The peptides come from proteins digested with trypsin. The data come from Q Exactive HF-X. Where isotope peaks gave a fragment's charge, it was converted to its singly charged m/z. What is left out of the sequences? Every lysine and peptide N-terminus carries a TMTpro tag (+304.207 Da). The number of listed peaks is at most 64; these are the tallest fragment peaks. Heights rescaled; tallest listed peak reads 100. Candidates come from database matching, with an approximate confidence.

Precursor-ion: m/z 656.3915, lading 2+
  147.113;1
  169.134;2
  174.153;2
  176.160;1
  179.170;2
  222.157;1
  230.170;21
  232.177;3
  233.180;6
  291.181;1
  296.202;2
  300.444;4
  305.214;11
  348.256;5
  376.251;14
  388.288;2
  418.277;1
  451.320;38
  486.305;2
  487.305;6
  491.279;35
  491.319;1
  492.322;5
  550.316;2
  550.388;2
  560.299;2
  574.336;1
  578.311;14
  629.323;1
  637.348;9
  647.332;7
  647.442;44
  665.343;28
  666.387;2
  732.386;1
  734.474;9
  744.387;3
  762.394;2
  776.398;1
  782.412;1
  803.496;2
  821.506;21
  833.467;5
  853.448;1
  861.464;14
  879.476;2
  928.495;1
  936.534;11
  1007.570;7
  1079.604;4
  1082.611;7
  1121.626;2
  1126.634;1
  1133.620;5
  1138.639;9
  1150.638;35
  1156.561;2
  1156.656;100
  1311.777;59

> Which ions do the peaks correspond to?
451.320 [y1 +K] | 550.388 [y2 +V] | 647.442 [y3 +P] | 734.474 [y4 +S] | 821.506 [y5 +S] | 936.534 [y6 +D] | 376.251 [b1 +A] | 491.279 [b2 +D] | 578.311 [b3 +S] | 665.343 [b4 +S] | 762.394 [b5 +P] | 861.464 [b6 +V] | 803.496 [y5-H2O] | 560.299 [b3-H2O] | 647.332 [b4-H2O] | 744.387 [b5-H2O] | 348.256 [a1] | 550.316 [a3] | 637.348 [a4] | 833.467 [a6] | 1311.777 [prec] | 305.214 [cleaved tag]

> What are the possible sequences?
ADSSPVK (confident)

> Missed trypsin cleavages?
Zero.

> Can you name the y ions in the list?
y1, y2, y3, y4, y5 and y6.

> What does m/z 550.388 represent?
m/z 550.388 is identified as y2, representing the last 2 residues (VK), charge 1+.